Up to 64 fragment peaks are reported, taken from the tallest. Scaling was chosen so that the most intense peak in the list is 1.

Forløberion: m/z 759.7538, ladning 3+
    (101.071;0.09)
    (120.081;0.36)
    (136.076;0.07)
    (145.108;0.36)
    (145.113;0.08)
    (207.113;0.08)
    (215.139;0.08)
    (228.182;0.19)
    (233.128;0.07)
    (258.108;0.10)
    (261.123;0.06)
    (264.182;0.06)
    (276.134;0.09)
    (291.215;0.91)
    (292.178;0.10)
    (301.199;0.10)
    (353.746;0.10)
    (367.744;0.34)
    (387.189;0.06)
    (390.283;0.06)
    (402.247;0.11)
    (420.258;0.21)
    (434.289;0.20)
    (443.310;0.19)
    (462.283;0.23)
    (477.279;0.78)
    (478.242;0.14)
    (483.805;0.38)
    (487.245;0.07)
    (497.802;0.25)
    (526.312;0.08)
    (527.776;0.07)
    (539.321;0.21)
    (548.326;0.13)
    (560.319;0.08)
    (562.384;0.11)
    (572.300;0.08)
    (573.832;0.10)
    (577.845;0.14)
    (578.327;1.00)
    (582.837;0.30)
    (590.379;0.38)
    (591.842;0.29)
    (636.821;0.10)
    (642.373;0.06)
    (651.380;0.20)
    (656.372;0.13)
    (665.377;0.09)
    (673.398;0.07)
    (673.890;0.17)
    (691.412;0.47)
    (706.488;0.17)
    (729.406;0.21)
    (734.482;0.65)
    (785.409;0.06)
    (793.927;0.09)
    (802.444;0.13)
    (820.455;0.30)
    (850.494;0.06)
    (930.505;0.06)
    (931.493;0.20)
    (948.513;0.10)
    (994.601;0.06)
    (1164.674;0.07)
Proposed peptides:
1. [+144.1021]-FGLK[+144.1021]PYTSFQELTGEK[+144.1021]	99%
Modifications: an iTRAQ 4-plex tag on the N-terminus, an iTRAQ 4-plex tag on K4 and an iTRAQ 4-plex tag on K16; Mass error: -1.0 ppm; Share of listed intensity explained: 77%; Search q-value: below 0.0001; Protein match: Prostaglandin G/H synthase 1 (Ptgs1, P22437); Position in protein: 472-487; Protein's organism: Mus musculus; Observed mass: 2276.240 Da
Explained peaks: 291.215 (y1), 420.258 (y2), 477.279 (y3), 578.327 (y4), 691.412 (y5), 820.455 (y6), 948.513 (y7), 292.178 (b1), 462.283 (b3), 734.482 (b4), 367.744 (b4^2), 994.601 (b6), 497.802 (b6^2), 548.326 (b7^2), 591.842 (b8^2), 665.377 (b9^2), 729.406 (b10^2), 793.927 (b11^2), 402.247 (y2-H2O), 560.319 (y4-H2O), 673.398 (y5-H2O), 802.444 (y6-H2O), 930.505 (y7-H2O), 931.493 (y7-NH3), 539.321 (b7-H2O^2), 1164.674 (b8-H2O), 582.837 (b8-H2O^2), 656.372 (b9-H2O^2), 785.409 (b11-NH3^2), 264.182 (a1), 434.289 (a3), 706.488 (a4), 215.139 (int LT), 233.128 (int PY-CO), 258.108 (int QE), 261.123 (int PY), 276.134 (int FQ), 443.310 (int GLK[+144.1021]), 101.071 (Imm-Q), 120.081 (Imm-F), 136.076 (Imm-Y), 145.108 (cleaved tag)

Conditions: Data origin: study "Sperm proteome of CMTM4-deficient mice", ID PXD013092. Origin (species): Mus musculus. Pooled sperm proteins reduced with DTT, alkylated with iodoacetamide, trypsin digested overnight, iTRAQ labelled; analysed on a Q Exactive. Experimental condition: material: sperm; itraq mix: Cmtm4 knockout and wild type. The peptides result from digestion with trypsin. Measurements were performed with Q Exactive as the instrument.